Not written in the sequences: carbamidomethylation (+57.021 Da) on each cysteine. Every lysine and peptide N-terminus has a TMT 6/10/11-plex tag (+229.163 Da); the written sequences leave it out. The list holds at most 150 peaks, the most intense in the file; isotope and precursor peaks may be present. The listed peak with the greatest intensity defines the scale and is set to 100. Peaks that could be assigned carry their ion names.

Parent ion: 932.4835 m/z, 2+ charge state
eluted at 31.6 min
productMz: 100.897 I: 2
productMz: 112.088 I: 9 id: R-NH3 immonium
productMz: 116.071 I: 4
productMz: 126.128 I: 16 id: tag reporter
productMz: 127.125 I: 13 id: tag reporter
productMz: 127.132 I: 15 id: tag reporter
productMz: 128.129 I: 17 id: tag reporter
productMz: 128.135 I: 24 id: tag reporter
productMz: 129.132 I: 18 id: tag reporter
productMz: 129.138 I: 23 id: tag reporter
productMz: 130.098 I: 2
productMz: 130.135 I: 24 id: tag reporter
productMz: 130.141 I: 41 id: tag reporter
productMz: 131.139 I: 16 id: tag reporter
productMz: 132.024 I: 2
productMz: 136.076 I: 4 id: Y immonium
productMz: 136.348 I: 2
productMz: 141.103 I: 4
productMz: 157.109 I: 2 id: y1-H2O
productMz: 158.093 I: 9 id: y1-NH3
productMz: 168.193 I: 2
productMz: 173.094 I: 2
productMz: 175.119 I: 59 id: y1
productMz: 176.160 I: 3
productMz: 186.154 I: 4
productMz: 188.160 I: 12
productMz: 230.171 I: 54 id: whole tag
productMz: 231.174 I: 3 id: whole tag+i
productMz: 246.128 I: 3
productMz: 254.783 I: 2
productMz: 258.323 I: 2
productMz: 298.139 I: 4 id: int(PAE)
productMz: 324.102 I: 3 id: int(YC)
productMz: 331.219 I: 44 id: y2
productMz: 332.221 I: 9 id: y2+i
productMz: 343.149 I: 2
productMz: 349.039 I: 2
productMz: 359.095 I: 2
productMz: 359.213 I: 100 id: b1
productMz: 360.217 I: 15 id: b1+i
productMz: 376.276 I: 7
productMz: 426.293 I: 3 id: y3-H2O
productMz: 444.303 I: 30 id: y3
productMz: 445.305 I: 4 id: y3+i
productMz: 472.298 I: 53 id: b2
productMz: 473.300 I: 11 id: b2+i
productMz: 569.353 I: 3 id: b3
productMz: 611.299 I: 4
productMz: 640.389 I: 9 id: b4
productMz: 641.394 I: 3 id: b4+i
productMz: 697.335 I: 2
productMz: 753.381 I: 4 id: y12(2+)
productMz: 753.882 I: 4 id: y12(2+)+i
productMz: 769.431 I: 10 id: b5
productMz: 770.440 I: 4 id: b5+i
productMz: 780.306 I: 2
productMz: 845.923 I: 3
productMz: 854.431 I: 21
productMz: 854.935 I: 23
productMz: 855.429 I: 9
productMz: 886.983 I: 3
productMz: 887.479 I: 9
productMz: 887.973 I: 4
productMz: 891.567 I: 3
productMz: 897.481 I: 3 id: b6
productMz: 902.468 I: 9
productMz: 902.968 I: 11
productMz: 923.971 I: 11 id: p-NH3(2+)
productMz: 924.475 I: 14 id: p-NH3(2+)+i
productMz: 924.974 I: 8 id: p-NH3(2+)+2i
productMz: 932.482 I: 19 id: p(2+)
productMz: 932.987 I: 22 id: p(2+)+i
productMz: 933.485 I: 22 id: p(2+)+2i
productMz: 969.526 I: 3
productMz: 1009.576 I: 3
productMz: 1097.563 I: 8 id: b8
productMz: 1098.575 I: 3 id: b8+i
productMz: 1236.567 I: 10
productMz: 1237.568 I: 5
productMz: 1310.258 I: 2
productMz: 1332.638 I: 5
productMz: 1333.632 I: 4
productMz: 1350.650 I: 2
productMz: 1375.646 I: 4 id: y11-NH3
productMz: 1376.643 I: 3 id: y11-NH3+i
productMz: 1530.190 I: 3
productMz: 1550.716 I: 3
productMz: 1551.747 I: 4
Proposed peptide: ELPAEQAEYCIRR [near certain]
PTMs: only the fixed ones
Chemical formula: C77[13C]4H131N22[15N]O25S
Calculated monoisotopic mass: 1862.9512 Da
Error: +0.7 ppm
Share of listed intensity explained: 79%
Backbone bonds with an ion: 10 of 12
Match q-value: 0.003
Source protein: Alpha-actinin-3 (Actn3, O88990)
Protein positions: 859-871
Protein's organism: Mus musculus
Neutral mass: 1862.952 Da
Order not fixed by the main ion series: A7-E8, Y9-C10

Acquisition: The sample under study is from Mus musculus. Peptides were generated by digestion with trypsin. Instrument = Q Exactive; fragmentation = HCD.